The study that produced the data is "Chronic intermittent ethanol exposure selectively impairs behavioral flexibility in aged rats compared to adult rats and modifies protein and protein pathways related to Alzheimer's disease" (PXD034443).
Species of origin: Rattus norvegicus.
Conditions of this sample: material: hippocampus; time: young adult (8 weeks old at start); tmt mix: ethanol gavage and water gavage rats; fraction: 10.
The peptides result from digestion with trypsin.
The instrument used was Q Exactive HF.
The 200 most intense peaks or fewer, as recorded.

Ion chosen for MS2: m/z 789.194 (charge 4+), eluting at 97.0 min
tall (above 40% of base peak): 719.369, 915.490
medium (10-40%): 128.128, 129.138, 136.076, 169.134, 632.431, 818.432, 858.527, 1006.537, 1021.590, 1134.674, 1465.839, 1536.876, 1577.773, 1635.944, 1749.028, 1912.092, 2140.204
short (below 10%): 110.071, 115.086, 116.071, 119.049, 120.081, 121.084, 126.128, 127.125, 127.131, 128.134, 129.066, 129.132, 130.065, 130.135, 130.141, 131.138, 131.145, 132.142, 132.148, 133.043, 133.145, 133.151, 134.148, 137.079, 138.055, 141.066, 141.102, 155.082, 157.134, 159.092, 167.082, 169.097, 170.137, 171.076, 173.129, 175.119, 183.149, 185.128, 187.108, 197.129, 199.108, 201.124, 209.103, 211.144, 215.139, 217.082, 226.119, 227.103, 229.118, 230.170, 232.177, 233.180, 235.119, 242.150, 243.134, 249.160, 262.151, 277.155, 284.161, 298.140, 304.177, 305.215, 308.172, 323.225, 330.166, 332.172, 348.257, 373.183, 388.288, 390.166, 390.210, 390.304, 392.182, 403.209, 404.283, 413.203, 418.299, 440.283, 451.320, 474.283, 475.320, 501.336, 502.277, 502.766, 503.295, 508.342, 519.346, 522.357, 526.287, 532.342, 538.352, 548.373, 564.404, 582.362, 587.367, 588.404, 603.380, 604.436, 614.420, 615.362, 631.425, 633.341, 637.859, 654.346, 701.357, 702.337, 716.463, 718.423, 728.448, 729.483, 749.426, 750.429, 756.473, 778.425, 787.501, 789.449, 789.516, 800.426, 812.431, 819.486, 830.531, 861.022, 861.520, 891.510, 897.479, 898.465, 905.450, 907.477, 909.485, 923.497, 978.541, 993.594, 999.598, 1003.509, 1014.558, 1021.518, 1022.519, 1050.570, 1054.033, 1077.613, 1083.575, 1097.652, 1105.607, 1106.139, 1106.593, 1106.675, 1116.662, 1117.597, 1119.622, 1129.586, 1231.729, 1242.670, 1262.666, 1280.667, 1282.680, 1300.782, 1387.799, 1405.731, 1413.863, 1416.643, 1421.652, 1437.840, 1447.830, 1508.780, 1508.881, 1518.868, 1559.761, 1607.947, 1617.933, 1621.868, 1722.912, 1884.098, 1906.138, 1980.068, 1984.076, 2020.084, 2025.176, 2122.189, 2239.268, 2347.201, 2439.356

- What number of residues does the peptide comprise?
  A total of 25 residues.

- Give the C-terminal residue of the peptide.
  Arginine (R).

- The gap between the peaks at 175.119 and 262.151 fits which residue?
  The gap is 87.032, which matches serine (S), residue mass 87.032.

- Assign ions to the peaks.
  175.119 -> y1, 262.151 -> y2, 390.210 -> y3, 503.295 -> y4, 719.369 -> y6, 818.432 -> y7, 915.490 -> y8, 1014.558 -> y9, 1129.586 -> y10, 1242.670 -> y11, 1405.731 -> y12, 2020.084 -> y18, 418.299 -> b1, 519.346 -> b2, 632.431 -> b3, 729.483 -> b4, 858.527 -> b5, 1021.590 -> b6, 1134.674 -> b7, 1231.729 -> b8, 1465.839 -> b10, 1536.876 -> b11, 1635.944 -> b12, 1749.028 -> b13, 1912.092 -> b14, 2025.176 -> b15, 2140.204 -> b16, 2239.268 -> b17, 373.183 -> y3-NH3, 701.357 -> y6-H2O, 702.337 -> y6-NH3, 800.426 -> y7-H2O, 897.479 -> y8-H2O, 898.465 -> y8-NH3, 501.336 -> b2-H2O, 614.420 -> b3-H2O, 1116.662 -> b7-H2O, 1447.830 -> b10-H2O, 1518.868 -> b11-H2O, 1617.933 -> b12-H2O, 2122.189 -> b16-H2O, 390.304 -> a1, 604.436 -> a3, 830.531 -> a5, 993.594 -> a6, 1106.675 -> a7, 1437.840 -> a10, 1508.881 -> a11, 1607.947 -> a12, 1884.098 -> a14, 169.097 -> int(VS-H2O), 169.134 -> int(VP-CO), 183.149 -> int(LP-CO), 187.108 -> int(VS), 197.129 -> int(VP), 199.108 -> int(PE-CO), 201.124 -> int(ID-CO), 209.103 -> int(HA), 211.144 -> int(LP), 215.139 -> int(TL), 217.082 -> int(SE), 227.103 -> int(PE), 229.118 -> int(ID), 235.119 -> int(PH), 242.150 -> int(IQ), 243.134 -> int(EI), 249.160 -> int(YL-CO), 277.155 -> int(YL), 284.161 -> int(PVS), 308.172 -> int(HAV), 330.166 -> int(SEI), 332.172 -> int(PPH), 390.166 -> int(PEY), 392.182 -> int(YID), 403.209 -> int(PPHA), 413.203 -> int(PVSE), 502.277 -> int(PPHAV), 526.287 -> int(PVSEI), 615.362 -> int(PPHAVI), 654.346 -> int(PVSEIQ), 110.071 -> H immonium, 136.076 -> Y immonium, 305.215 -> cleaved tag, 126.128 -> reporter ion, 127.125 -> reporter ion, 127.131 -> reporter ion, 128.128 -> reporter ion, 128.134 -> reporter ion, 129.132 -> reporter ion, 129.138 -> reporter ion, 130.135 -> reporter ion, 130.141 -> reporter ion, 131.138 -> reporter ion, 131.145 -> reporter ion, 132.142 -> reporter ion, 132.148 -> reporter ion, 133.145 -> reporter ion, 133.151 -> reporter ion, 134.148 -> reporter ion, 137.079 -> Y immonium isotope, 170.137 -> int(VP-CO) isotope

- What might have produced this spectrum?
  [TMTpro]-LTLPEYLPPHAVIYIDVPVSEIQSR
P(correct): 0.99

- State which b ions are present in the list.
  b1, b2, b3, b4, b5, b6, b7, b8, b10, b11, b12, b13, b14, b15, b16 and b17.